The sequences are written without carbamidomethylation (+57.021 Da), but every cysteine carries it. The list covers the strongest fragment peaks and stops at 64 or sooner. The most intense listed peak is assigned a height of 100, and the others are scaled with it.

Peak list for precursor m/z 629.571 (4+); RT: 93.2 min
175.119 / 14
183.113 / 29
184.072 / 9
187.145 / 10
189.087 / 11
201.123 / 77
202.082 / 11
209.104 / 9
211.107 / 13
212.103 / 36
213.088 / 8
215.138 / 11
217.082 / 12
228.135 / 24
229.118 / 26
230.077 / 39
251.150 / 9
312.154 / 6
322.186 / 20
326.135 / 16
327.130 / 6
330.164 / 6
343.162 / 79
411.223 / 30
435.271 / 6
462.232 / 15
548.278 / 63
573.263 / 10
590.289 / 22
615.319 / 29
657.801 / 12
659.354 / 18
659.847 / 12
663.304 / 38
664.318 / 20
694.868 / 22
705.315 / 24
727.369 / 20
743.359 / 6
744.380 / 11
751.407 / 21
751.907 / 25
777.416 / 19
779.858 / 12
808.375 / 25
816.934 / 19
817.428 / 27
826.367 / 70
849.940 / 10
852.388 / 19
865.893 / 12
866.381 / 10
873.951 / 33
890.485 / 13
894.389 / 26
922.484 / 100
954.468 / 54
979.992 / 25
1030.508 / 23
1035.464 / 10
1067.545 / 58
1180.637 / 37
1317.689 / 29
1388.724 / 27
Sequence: INDLTDPNMLAHLLKYDSTQGR (high)
Molecular formula: C108H175N31O36S | Theoretical neutral mass: 2514.2537 Da | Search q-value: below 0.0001 | Source protein: Glyceraldehyde-3-phosphate dehydrogenase (gapC, Q8DVV3) | Location: 32-53 | Order not fixed by the main ion series: I1-N2, S18-G21
Identified fragments:
175.119 y1
187.145 int LT-CO
189.087 int ST
201.123 int DL-CO
202.082 int ND-CO
209.104 int AH
211.107 b2-NH3
212.103 int PN
213.088 int DP
215.138 int LT
217.082 int TD
228.135 b2
229.118 int DL
230.077 int ND
251.150 int HL
312.154 int DLT-H2O
322.186 int LAH
326.135 b3-NH3
327.130 int DPN
330.164 int DLT
343.162 b3
435.271 int LAHL
548.278 y5
615.319 y16+++
659.354 y11++
663.304 y6
694.868 y12++
751.407 y13++
751.907 y13++ iso1
816.934 y14++
826.367 y7
866.381 b8-NH3
873.951 y15++
922.484 y16++
954.468 y8
979.992 y17++
1030.508 y18++
1067.545 y9
1180.637 y10
1317.689 y11
1388.724 y12

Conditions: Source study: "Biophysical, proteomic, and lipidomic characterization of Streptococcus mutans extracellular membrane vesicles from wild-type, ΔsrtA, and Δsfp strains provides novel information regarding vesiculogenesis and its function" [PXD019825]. Organism: Streptococcus mutans serotype C. Sample details: material: cytoplasmic membrane; medium: Terleckyj defined medium; genotype: srtA deletion. Digestion was done with trypsin. Spectra from Q Exactive HF.